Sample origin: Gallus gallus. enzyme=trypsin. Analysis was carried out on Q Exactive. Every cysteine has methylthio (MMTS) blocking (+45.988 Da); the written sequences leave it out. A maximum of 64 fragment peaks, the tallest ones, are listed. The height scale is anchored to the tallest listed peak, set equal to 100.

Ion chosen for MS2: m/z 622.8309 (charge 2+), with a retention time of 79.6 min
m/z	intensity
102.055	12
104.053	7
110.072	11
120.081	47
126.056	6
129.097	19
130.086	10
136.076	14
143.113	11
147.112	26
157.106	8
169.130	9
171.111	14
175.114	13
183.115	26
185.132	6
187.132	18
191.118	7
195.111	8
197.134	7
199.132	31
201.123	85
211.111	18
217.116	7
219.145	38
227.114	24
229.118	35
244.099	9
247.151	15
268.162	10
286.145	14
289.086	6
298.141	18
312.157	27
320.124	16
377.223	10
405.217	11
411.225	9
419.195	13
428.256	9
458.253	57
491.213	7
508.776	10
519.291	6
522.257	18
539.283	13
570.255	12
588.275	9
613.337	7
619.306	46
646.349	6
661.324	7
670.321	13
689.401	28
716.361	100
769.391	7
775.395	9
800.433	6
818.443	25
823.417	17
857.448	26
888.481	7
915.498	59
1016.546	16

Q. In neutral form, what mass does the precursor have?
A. Subtract 1.00728 from the m/z and multiply the result by 2: 1243.647 Da.

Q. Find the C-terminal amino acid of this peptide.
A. K, that is, lysine.

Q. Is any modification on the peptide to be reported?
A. No.

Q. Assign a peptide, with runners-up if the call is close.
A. EVTPEALQMVK - 99%

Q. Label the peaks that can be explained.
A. {"201.123": "a2", "915.498": "y8", "458.253": "y8 2+", "229.118": "b2", "689.401": "y6", "312.157": "b3-H2O", "147.112": "y1", "818.443": "y7", "211.111": "b2-H2O", "298.141": "internal PEA", "1016.546": "y9", "670.321": "internal PEALQM", "539.283": "internal PEALQ", "102.055": "a1", "377.223": "y3", "508.776": "y9 2+", "130.086": "y1-NH3", "411.225": "internal PEAL", "104.053": "imm. M", "800.433": "y7-H2O"}

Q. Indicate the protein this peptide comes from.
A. Multifunctional protein ADE2 (AIRC, P38024), residues 237 to 247; number of other genes with the same peptide: 2.